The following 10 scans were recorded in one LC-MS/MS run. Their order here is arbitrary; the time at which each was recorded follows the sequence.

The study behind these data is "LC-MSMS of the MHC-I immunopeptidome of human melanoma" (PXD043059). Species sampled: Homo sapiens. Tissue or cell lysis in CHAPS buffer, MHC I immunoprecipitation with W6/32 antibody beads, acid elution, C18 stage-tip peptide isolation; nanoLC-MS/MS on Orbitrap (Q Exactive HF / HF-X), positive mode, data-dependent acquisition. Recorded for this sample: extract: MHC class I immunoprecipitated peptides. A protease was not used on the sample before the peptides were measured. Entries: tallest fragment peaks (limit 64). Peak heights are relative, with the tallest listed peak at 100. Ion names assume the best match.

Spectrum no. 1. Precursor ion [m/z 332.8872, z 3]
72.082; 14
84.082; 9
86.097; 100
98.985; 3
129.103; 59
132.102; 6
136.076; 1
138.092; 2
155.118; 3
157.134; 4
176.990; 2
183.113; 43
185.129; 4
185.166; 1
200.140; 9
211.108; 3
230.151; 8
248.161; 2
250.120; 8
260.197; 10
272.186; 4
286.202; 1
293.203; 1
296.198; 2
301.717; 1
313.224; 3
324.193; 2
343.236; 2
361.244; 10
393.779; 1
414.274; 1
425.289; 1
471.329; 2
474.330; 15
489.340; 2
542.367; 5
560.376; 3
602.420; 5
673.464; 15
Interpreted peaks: 132.102 (y1), 260.197 (y2), 361.244 (y3), 474.330 (y4), 602.420 (y5), 301.717 (y5 2+), 673.464 (y6), 393.779 (y7 2+), 211.108 (b2), 324.193 (b3), 343.236 (y3-H2O), 293.203 (y5-NH3 2+), 183.113 (a2), 296.198 (a3), 157.134 (int IA-CO), 185.129 (int IA), 200.140 (int AK), 230.151 (int TK), 313.224 (int IAK), 414.274 (int AKIT), 471.329 (int KITK), 72.082 (imm(V)), 84.082 (imm(K-NH3)), 86.097 (imm(L/I))
Assignment: (-17.03)-QVIAKITKL
How sure: very high
tR = 57.4 min

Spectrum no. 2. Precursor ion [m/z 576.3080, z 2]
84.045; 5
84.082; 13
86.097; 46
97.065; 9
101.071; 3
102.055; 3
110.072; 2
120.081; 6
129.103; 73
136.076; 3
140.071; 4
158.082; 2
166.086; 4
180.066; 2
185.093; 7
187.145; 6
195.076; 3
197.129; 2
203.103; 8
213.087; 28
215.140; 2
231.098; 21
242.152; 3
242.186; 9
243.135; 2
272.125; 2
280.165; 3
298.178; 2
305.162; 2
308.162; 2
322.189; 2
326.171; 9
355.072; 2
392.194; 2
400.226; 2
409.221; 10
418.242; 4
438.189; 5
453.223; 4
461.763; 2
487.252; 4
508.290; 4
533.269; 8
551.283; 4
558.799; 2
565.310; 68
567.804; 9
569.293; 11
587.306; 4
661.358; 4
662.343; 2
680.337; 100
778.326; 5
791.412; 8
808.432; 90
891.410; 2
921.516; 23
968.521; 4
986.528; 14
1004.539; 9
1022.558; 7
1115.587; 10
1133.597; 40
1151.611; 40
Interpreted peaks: 166.086 (y1), 322.189 (y2), 409.221 (y3), 508.290 (y4), 565.310 (y5), 680.337 (y6), 808.432 (y7), 921.516 (y8), 1022.558 (y9), 231.098 (b2), 587.306 (b5), 986.528 (b9), 305.162 (y2-NH3), 392.194 (y3-NH3), 791.412 (y7-NH3), 213.087 (b2-H2O), 326.171 (b3-H2O), 569.293 (b5-H2O), 968.521 (b9-H2O), 102.055 (a1), 203.103 (a2), 1151.611 (parent), 187.145 (int TI-CO), 197.129 (int TI-H2O), 215.140 (int TI), 242.186 (int IK), 272.125 (int DGV), 84.045 (imm(E-H2O)), 84.082 (imm(K-NH3)), 86.097 (imm(L/I)), 120.081 (imm(F))
Assignment: ETIKDGVSRF
How sure: very high
tR = 47.5 min

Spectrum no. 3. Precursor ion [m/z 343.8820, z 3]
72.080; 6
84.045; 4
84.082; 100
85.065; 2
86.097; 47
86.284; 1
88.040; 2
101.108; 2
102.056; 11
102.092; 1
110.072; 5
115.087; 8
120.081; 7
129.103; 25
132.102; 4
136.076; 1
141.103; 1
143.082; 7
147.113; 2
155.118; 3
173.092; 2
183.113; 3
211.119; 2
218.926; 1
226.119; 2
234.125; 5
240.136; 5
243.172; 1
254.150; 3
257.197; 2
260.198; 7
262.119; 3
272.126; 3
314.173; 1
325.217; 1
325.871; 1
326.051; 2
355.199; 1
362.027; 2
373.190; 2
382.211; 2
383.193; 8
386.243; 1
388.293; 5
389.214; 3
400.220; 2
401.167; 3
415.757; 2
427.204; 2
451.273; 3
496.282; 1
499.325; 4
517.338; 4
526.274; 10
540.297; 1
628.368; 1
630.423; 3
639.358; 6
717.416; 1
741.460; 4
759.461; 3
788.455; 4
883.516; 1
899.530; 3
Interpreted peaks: 132.102 (y1), 260.198 (y2), 388.293 (y3), 517.338 (y4), 630.423 (y5), 759.461 (y6), 415.757 (y7 2+), 451.273 (y8 2+), 400.220 (b4), 243.172 (y2-NH3), 499.325 (y4-H2O), 741.460 (y6-H2O), 183.113 (b2-NH3), 254.150 (b3-NH3), 382.211 (b4-H2O), 383.193 (b4-NH3), 496.282 (b5-NH3), 101.108 (a1), 272.126 (int AAE), 314.173 (int AEL), 386.243 (int EKK), 84.045 (imm(E-H2O)), 84.082 (imm(K-NH3)), 86.097 (imm(L/I)), 102.056 (imm(E))
Assignment: KAAELEKKL
How sure: very high
tR = 27.9 min

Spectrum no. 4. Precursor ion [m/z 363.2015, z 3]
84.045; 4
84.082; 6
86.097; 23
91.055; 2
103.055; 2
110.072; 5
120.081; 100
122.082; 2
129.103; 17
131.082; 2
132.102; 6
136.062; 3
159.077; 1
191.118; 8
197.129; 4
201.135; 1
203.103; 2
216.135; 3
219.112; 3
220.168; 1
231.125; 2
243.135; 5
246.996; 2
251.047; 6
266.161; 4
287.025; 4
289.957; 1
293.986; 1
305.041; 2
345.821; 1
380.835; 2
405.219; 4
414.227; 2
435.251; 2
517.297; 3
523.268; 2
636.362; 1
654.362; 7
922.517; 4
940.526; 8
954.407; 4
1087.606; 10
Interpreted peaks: 132.102 (y1), 517.297 (y4), 654.362 (y5), 435.251 (y7 2+), 940.526 (y8), 219.112 (b2), 414.227 (b7 2+), 243.135 (y2-H2O), 922.517 (y8-H2O), 405.219 (b7-H2O 2+), 191.118 (a2), 131.082 (int AS-CO), 159.077 (int AS), 216.135 (int SK), 266.161 (int KH), 84.045 (imm(E-H2O)), 84.082 (imm(K-NH3)), 86.097 (imm(L/I)), 110.072 (imm(H)), 120.081 (imm(F))
Assignment: FASKHKQEI
How sure: very high
tR = 18.1 min

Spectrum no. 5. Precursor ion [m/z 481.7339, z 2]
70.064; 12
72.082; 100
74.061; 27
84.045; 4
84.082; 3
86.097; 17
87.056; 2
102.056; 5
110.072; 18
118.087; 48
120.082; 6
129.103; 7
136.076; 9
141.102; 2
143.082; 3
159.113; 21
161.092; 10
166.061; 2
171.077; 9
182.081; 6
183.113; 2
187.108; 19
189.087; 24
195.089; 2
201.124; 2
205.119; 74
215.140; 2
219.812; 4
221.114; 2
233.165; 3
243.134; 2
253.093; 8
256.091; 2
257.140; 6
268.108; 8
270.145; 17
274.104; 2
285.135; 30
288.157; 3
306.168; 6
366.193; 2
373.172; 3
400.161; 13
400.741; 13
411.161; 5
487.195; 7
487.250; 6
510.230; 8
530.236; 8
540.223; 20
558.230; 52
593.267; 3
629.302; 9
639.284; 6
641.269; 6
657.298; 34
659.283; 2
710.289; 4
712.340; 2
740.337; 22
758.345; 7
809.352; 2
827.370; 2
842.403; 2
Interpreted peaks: 118.087 (y1), 205.119 (y2), 306.168 (y3), 285.135 (b2), 400.161 (b3), 487.195 (b4), 558.230 (b5), 657.298 (b6), 758.345 (b7), 187.108 (y2-H2O), 288.157 (y3-H2O), 540.223 (b5-H2O), 639.284 (b6-H2O), 740.337 (b7-H2O), 827.370 (b8-H2O), 257.140 (a2), 530.236 (a5), 629.302 (a6), 161.092 (int TS-CO), 171.077 (int TS-H2O), 183.113 (int VT-H2O), 189.087 (int TS), 201.124 (int VT), 253.093 (int HD), 256.091 (int DSA-H2O), 274.104 (int DSA), 373.172 (int DSAV), 411.161 (int HDSA), 72.082 (imm(V)), 74.061 (imm(T)), 110.072 (imm(H)), 120.082 (imm(F))
Assignment: FHDSAVTSV
How sure: very high
tR = 44.9 min

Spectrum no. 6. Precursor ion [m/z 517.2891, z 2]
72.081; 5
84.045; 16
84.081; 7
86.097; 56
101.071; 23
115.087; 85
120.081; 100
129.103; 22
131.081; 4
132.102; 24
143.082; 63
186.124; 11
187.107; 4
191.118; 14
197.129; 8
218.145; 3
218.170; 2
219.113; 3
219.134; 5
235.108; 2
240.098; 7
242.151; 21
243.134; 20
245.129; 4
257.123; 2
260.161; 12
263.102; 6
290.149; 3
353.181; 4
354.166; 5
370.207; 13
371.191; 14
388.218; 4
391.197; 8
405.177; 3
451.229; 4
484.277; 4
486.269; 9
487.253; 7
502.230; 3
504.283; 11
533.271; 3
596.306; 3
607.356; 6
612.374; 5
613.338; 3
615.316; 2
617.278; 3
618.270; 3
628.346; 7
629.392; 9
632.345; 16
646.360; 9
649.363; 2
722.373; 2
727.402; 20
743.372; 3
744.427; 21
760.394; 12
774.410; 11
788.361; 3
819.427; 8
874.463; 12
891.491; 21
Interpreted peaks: 132.102 (y1), 260.161 (y2), 388.218 (y3), 629.392 (y5), 744.427 (y6), 891.491 (y7), 143.082 (b2), 290.149 (b3), 405.177 (b4), 533.271 (b5), 646.360 (b6), 774.410 (b7), 242.151 (y2-H2O), 243.134 (y2-NH3), 370.207 (y3-H2O), 371.191 (y3-NH3), 484.277 (y4-NH3), 612.374 (y5-NH3), 727.402 (y6-NH3), 874.463 (y7-NH3), 628.346 (b6-H2O), 115.087 (a2), 191.118 (int AF-CO), 219.113 (int AF), 235.108 (int FD-CO), 257.123 (int QQ), 263.102 (int FD), 391.197 (int FDK), 504.283 (int FDKI), 84.045 (imm(Q-NH3)), 84.081 (imm(K-NH3)), 86.097 (imm(L/I)), 101.071 (imm(Q)), 120.081 (imm(F))
Assignment: AAFDKIQQL
How sure: very high
tR = 65.6 min

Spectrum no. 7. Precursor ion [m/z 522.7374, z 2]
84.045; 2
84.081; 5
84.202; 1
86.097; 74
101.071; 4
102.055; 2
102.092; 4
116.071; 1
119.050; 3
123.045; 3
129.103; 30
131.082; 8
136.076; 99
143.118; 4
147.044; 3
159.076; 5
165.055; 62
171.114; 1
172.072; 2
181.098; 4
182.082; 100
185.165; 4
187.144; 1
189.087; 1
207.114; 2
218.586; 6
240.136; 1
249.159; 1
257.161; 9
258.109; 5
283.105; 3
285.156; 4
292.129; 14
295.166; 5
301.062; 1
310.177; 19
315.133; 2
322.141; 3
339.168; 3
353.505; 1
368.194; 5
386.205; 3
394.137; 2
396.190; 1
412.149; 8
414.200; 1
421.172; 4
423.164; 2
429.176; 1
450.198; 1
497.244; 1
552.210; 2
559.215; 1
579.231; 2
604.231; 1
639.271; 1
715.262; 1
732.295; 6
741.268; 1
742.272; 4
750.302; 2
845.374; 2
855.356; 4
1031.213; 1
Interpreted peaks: 182.082 (y1), 295.166 (y2), 159.076 (b2), 322.141 (b3), 450.198 (b4), 579.231 (b5), 750.302 (b8), 732.295 (b8-H2O), 845.374 (b9-H2O), 131.082 (a2), 143.118 (int GL-CO), 171.114 (int GL), 172.072 (int GGG), 258.109 (int QE), 285.156 (int GGGL), 292.129 (int YQ), 421.172 (int YQE), 84.045 (imm(E-H2O)), 86.097 (imm(L/I)), 101.071 (imm(Q)), 102.055 (imm(E)), 136.076 (imm(Y))
Assignment: SAYQEGGGLY
How sure: very high
tR = 55.6 min

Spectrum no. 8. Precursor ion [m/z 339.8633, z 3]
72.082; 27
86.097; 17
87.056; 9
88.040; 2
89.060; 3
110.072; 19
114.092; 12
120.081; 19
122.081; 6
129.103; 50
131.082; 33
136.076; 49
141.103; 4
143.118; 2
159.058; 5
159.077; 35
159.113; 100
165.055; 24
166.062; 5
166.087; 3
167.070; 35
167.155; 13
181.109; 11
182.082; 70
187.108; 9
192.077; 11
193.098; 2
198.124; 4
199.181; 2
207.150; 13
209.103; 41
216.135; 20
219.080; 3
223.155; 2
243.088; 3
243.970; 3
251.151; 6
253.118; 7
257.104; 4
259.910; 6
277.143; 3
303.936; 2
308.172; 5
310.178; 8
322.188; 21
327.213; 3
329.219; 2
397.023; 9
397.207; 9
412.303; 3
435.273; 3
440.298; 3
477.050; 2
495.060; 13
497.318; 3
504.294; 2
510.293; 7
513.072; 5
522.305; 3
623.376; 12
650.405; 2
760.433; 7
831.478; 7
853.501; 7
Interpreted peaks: 182.082 (y1), 310.178 (y2), 397.207 (y3), 510.293 (y4), 623.376 (y5), 760.433 (y6), 831.478 (y7), 187.108 (b2), 159.113 (a2), 181.109 (int AH-CO), 198.124 (int SK-H2O), 209.103 (int AH), 216.135 (int SK), 223.155 (int HL-CO), 251.151 (int HL), 308.172 (int VAH), 322.188 (int AHL), 329.219 (int LSK), 435.273 (int AHLL), 72.082 (imm(V)), 86.097 (imm(L/I)), 110.072 (imm(H)), 136.076 (imm(Y))
Assignment: SVAHLLSKY
How sure: very high
tR = 52.1 min

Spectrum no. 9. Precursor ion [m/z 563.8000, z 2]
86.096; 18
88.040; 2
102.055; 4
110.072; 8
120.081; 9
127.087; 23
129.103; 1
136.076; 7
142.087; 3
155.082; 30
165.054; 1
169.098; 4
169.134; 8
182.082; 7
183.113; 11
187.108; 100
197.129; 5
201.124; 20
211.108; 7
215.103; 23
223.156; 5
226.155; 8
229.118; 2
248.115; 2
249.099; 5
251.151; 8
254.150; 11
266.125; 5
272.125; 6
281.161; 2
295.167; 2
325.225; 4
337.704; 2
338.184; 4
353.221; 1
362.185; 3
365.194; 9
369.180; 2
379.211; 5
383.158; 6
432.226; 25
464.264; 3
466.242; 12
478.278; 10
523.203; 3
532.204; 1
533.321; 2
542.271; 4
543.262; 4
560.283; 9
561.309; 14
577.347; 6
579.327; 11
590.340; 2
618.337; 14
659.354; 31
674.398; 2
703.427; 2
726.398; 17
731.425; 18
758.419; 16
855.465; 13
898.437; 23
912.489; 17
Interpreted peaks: 182.082 (y1), 295.167 (y2), 432.226 (y3), 560.283 (y4), 659.354 (y5), 758.419 (y6), 855.465 (y7), 912.489 (y8), 215.103 (b2), 272.125 (b3), 369.180 (b4), 542.271 (y4-H2O), 543.262 (y4-NH3), 464.264 (b9-H2O 2+), 88.040 (a1), 187.108 (a2), 127.087 (int GP-CO), 155.082 (int GP), 169.134 (int PV-CO), 197.129 (int PV), 223.156 (int HI-CO), 251.151 (int HI), 254.150 (int VGP), 266.125 (int QH), 353.221 (int VGPV), 365.194 (int VQH), 379.211 (int QHI), 478.278 (int VQHI), 674.398 (int PVVQHI), 86.096 (imm(L/I)), 110.072 (imm(H)), 136.076 (imm(Y))
Assignment: DVGPVVQHIY
How sure: very high
tR = 66.9 min

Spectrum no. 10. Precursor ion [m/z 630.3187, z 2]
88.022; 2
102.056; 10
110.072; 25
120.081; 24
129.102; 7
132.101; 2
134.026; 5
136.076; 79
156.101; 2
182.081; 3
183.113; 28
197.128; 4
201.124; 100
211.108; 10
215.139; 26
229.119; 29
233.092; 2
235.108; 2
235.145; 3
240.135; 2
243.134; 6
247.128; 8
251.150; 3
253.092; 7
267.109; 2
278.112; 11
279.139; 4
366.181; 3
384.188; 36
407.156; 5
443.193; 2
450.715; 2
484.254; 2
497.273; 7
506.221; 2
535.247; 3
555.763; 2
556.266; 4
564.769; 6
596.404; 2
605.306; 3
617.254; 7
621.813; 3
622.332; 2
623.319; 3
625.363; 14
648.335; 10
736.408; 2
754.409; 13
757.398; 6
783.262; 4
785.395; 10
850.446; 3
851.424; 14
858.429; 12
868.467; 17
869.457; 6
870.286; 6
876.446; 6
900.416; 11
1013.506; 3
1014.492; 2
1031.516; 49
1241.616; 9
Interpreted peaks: 132.101 (y1), 247.128 (y2), 384.188 (y3), 497.273 (y4), 625.363 (y5), 754.409 (y6), 1031.516 (y8), 229.119 (b2), 506.221 (b4), 876.446 (b7), 1013.506 (b8), 564.769 (b9 2+), 366.181 (y3-H2O), 736.408 (y6-H2O), 850.446 (y7-H2O), 851.424 (y7-NH3), 1014.492 (y8-NH3), 211.108 (b2-H2O), 617.254 (b5-H2O), 858.429 (b7-H2O), 555.763 (b9-H2O 2+), 102.056 (a1), 201.124 (a2), 251.150 (int IH), 253.092 (int HD), 278.112 (int YN), 407.156 (int YNE), 535.247 (int YNEK), 110.072 (imm(H)), 136.076 (imm(Y))
Assignment: EVYNEKIHDL
How sure: very high
tR = 49.6 min